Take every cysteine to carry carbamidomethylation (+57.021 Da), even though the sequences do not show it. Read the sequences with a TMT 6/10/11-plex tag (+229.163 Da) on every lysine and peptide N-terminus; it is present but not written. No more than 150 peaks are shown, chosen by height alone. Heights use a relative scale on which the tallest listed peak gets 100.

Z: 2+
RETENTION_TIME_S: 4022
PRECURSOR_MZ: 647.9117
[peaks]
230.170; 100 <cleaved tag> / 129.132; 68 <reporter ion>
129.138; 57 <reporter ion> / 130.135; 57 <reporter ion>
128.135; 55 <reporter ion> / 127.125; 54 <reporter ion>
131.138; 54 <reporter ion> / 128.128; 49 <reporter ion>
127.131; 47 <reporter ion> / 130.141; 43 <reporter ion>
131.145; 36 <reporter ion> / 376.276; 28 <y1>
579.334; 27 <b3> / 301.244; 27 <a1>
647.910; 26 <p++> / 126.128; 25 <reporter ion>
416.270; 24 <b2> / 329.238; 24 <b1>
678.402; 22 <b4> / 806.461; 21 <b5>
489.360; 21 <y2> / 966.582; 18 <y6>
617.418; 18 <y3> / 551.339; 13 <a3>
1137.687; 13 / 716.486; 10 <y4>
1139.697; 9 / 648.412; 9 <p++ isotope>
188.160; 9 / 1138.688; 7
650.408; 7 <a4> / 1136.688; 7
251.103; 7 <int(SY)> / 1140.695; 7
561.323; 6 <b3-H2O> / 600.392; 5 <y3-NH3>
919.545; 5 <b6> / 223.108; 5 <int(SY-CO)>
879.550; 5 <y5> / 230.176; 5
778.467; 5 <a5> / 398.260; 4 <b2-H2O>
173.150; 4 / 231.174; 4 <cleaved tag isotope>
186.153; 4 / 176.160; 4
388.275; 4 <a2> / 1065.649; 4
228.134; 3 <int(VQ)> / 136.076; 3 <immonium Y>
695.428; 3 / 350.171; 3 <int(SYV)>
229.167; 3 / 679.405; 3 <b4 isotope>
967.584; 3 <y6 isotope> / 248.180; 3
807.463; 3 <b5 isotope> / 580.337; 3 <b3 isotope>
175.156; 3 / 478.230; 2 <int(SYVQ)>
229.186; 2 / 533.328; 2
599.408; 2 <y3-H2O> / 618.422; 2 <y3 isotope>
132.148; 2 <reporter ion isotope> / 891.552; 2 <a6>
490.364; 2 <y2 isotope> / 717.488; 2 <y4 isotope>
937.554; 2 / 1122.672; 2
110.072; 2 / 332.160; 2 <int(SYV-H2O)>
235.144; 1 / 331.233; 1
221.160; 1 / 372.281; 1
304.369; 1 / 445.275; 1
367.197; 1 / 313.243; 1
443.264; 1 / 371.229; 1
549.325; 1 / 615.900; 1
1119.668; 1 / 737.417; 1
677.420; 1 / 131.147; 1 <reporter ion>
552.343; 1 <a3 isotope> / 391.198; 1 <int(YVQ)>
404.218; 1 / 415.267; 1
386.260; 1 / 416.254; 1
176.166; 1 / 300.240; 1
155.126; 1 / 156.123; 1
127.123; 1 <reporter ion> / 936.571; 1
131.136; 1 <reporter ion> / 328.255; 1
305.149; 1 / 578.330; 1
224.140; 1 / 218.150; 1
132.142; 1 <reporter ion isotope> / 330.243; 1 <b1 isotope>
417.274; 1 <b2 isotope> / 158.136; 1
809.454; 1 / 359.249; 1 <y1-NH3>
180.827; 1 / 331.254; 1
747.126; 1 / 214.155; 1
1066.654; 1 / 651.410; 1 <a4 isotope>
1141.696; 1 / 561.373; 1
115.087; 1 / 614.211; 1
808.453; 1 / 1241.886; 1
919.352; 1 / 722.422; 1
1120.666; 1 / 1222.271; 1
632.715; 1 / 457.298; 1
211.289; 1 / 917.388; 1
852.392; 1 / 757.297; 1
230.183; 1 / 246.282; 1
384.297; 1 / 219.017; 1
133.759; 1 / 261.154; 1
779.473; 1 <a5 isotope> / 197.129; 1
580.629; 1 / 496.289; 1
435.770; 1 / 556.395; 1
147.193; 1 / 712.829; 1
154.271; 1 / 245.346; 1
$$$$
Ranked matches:
#1 VSYVQLK - 99%
Mods: only the fixed ones
Precursor error: +2.0 ppm
Matched intensity: 87%
Cleavages seen: 6 of 6
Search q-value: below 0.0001
From protein: Desmoplakin (DSP, P15924)
Position in protein: 2181-2187
Taxon: Homo sapiens
Order not fixed by the main ion series: none

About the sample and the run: The sample was obtained from Homo sapiens. Sample details: run type: fraction series; material: cells; fraction: 6. The digest was prepared with trypsin. Acquisition: HCD on Q Exactive HF.